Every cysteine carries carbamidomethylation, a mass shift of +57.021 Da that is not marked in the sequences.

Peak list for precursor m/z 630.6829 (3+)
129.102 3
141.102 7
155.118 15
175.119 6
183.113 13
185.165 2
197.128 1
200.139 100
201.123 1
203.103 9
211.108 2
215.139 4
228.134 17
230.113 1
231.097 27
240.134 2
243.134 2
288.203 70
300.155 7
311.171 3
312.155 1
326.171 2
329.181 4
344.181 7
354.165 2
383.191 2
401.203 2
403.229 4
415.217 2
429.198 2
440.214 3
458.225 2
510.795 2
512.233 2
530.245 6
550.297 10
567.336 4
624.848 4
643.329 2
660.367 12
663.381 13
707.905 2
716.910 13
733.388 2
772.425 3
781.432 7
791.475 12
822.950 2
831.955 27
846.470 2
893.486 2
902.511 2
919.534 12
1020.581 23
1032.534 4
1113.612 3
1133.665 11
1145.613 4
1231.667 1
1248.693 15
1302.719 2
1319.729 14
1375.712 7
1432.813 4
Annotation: 200.139 [a2]; 288.203 [y2]; 831.955 [y14++]; 231.097 [int. TE]; 1020.581 [y8]; 228.134 [b2]; 1248.693 [y10]; 1319.729 [y11]; 716.910 [y12++]; 663.381 [y5]; 660.367 [y11++]; 919.534 [y7]; 791.475 [y6]; 1133.665 [y9]; 550.297 [y4]; 203.103 [int. TE-CO]; 344.181 [int. ITE]; 781.432 [y13++]; 300.155 [int. IAD]; 175.119 [y1]; 567.336 [y9++]; 215.139 [int. IT]; 624.848 [y10++]; 1432.813 [y12]; 403.229 [y3]; 329.181 [b3]; 311.171 [b3-H2O]; 440.214 [b4-H2O]; 772.425 [y13-H2O++]; 326.171 [int. ITE-H2O]; 902.511 [y7-NH3]; 822.950 [y14-H2O++]; 415.217 [int. TEIA]; 510.795 [y8++]; 211.108 [b2-NH3]; 243.134 [int. EI]; 401.203 [int. ADLT]; 458.225 [b4]; 429.198 [int. EIAD]; 707.905 [y12-H2O++]; 230.113 [int. TQ]; 312.155 [b3-NH3]; 1231.667 [y10-NH3]; 197.128 [int. IT-H2O]
Leading candidate: NITEIADLTQKIFDLR (0.99)
PTMs: none | Chemical formula: C84H140N22O27 | Calculated mass: 1889.0258 Da | Matched intensity: 85% | Cleavages seen: 14 of 15 | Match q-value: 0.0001 | Residues the ladder does not order: N1-I2

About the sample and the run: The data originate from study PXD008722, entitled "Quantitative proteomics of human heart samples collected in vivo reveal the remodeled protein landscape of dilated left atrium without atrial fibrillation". Source species: Homo sapiens. Sample details: material: right atrium biopsy; clinical group: mitral valve regurgitation; fraction: 5. The peptides come from proteins digested with trypsin. The spectra come from Q Exactive, and fragmentation was by HCD.